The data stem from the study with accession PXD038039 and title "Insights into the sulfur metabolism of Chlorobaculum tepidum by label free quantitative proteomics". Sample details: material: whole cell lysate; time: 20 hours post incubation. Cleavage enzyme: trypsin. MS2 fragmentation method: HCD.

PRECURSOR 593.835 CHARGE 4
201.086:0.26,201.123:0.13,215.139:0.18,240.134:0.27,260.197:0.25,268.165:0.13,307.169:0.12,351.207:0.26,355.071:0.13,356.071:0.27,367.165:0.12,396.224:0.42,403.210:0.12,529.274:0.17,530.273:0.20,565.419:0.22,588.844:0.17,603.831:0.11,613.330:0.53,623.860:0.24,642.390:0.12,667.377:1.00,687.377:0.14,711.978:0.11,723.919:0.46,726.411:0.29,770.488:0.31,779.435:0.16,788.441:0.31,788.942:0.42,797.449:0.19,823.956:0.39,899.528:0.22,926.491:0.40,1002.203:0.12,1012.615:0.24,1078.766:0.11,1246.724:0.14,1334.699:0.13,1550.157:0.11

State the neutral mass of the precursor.
It is 2371.311 Da, since (m/z − 1.00728) × 4 gives that value.

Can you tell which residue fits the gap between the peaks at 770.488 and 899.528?
Subtraction gives 129.040, which matches the residue mass of glutamate (E) (129.043).

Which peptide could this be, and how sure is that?
KLQNELAELSAYLEKRPELK
Estimated probability: 99%

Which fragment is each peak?
667.377: y11++
613.330: b5
723.919: y12++
788.942: y13++ isotope
926.491: b8
823.956: y14++
788.441: y13++
770.488: y6
726.411: b6
201.086: int(AE)
260.197: y2
1012.615: y8
623.860: y10++
899.528: y7
797.449: b7
779.435: b7-H2O
1246.724: y10
201.123: int(LS)
307.169: b5++
642.390: y5

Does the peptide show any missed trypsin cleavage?
2 missed, following K1 and K15.